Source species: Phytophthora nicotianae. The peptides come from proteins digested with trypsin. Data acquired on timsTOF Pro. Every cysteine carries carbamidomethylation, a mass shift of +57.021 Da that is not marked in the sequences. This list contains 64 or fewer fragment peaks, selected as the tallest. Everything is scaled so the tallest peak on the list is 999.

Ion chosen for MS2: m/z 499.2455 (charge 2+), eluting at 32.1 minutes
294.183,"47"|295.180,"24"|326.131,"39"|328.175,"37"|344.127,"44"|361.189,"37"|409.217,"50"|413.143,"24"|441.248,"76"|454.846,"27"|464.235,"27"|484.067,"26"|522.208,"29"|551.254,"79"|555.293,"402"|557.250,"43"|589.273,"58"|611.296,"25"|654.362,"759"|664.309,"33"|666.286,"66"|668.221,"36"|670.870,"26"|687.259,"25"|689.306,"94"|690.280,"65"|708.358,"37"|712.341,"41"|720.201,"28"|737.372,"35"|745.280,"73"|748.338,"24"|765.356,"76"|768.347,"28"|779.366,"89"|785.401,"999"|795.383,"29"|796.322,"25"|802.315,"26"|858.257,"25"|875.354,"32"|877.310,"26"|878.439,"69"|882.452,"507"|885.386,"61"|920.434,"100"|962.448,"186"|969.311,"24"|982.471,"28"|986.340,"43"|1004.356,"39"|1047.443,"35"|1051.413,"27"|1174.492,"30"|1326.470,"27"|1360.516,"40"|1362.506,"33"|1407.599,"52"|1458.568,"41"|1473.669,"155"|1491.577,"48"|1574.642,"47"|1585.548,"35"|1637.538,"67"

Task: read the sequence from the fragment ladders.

Precursor m/z 499.2455 at 2+ works out to 996.476 Da neutral mass.

Start at 19.018 (water plus a proton) and follow the y series from the C-terminus:
y2 294.183: +275.165 = a gap consistent with F + K
y3 441.248: +147.065 = F
y4 555.293: +114.045 = N
y5 654.362: +99.069 = V
y6 785.401: +131.039 = M
y7 882.452: +97.051 = P
Subtract the last y ion from the whole peptide (MH+): 115.03 = D

Combined: DPMVNF[275.165 Da]. These steps give only the mass of each gap.

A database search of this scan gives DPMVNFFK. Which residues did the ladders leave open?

FK weighs 275.163, for the gap of 275.165.
Calculated mass 996.474 Da; observed 996.476 Da.

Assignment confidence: secure
Peak identities:
y2: 294.183
b3: 344.127
int(VNF): 361.189
y3: 441.248
y4: 555.293
y5: 654.362
y6: 785.401
y7: 882.452